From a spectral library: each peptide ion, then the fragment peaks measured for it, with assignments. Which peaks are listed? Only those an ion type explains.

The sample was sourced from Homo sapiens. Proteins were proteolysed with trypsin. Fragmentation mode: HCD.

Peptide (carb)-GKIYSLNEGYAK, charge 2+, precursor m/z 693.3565
102.055	5	Imm-E
129.102	28	y1-H2O
130.086	5	y1-NH3
136.075	34	Imm-Y
147.112	17	y1
201.123	5	y2-NH3
212.102	32	b2-NH3
216.098	4	internal NE-CO
218.149	18	y2
223.107	5	internal YS-CO
226.082	8	internal NE-H2O
228.134	4	internal LN
229.129	100	b2
244.092	20	internal NE
251.102	4	internal YS
301.113	12	internal NEG
314.217	6	a3
315.166	4	internal SLN
325.186	11	b3-NH3
342.214	13	b3
364.185	5	y3-NH3
381.212	13	y3
438.233	34	y4
464.175	4	internal NEGY
549.265	8	y5-H2O
567.276	17	y5
664.292	11	y6-NH3
681.318	23	y6
794.402	14	y7
881.436	38	y8
1044.498	37	y9
1157.580	9	y10
Certainty: 0.99

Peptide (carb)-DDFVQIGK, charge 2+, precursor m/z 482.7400
101.107	1	Imm-K
120.081	100	Imm-F
129.102	19	y1-H2O
130.086	9	y1-NH3
131.045	43	a1
147.112	15	y1
159.040	47	b1
186.124	8	y2-H2O
187.108	3	y2-NH3
200.139	2	internal VQ-CO
204.134	37	y2
214.155	2	internal QI-CO
219.149	6	internal FV-CO
228.134	18	internal VQ
235.107	15	internal DF-CO
242.149	2	internal QI
247.144	2	internal FV
263.102	6	internal DF
274.066	21	b2
317.218	34	y3
341.217	2	internal VQI
362.170	3	internal DFV
375.202	6	internal FVQ
393.139	7	a3
403.124	2	b3-H2O
421.135	14	b3
427.267	13	y4-H2O
428.249	25	y4-NH3
445.276	25	y4
490.229	3	internal DFVQ
520.203	2	b4
527.317	2	y5-NH3
544.344	39	y5
691.413	19	y6
806.438	16	y7
Certainty: 0.99

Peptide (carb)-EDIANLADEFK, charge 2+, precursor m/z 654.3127
102.055	38	Imm-E
120.081	15	Imm-F
129.102	17	y1-H2O
130.086	12	y1-NH3
145.061	33	a1
147.113	32	y1
173.056	100	b1
186.088	13	internal AN
200.140	7	internal NL-CO
201.124	29	internal DI-CO
227.066	11	internal DE-H2O
228.135	11	internal NL
229.119	10	internal DI
245.077	24	internal DE
270.071	5	b2-H2O
276.172	5	y2-H2O
288.083	80	b2
294.182	41	y2
299.172	26	internal IAN
300.156	11	internal DIA
316.115	11	internal ADE
373.172	26	a3
401.168	23	b3
405.214	29	y3-H2O
414.196	6	internal DIAN
423.226	17	y3
472.202	13	b4
538.252	28	y4
609.288	42	y5
699.335	9	b6
722.374	20	y6
819.396	10	y7-NH3
836.418	31	y7
907.455	67	y8
1135.567	17	y10
Certainty: 0.99